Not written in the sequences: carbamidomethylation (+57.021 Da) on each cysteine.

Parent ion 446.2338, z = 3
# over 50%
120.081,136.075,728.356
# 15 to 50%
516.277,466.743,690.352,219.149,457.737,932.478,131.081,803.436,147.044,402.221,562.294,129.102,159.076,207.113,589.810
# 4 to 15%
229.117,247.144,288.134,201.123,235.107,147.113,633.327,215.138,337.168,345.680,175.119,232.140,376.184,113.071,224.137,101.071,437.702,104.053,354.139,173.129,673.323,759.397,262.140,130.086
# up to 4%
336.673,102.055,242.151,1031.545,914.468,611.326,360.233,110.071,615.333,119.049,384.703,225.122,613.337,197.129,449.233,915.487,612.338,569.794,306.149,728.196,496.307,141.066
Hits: {"ASFVELQDSKGR": "99%"}
PTMs: none | Elemental formula: C57H93N17O20 | Precursor mass error: +1.0 ppm | Bond coverage: 11 of 11 | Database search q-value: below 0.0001 | Neutral mass: 1335.680 Da | Order taken from the database: none
Fragment matches: 120.081 immonium F | 516.277 y9(2+) | 466.743 y8(2+) | 690.352 y6 | 219.149 internal FV-CO | 457.737 y8-H2O(2+) | 932.478 y8 | 131.081 a2 | 803.436 y7 | 402.221 y7(2+) | 562.294 y5 | 159.076 b2 | 207.113 internal SF-CO | 589.810 y10(2+) | 229.117 internal VE | 247.144 internal FV | 288.134 b3-H2O | 201.123 internal VE-CO | 235.107 internal SF | 633.327 y11(2+) | 337.168 y6-NH3(2+) | 345.680 y6(2+) | 175.119 y1 | 232.140 y2 | 376.184 internal FVE | 224.137 y4(2+) | 101.071 immonium Q | 673.323 y6-NH3 | 336.673 y6-H2O(2+) | 102.055 immonium E | 242.151 internal LQ | 1031.545 y9 | 914.468 y8-H2O | 360.233 y3 | 141.066 b2-H2O

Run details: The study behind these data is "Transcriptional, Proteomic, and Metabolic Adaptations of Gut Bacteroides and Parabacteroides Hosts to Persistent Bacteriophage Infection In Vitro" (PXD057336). The digestion used trypsin. These are HCD spectra acquired on Orbitrap Exploris 480.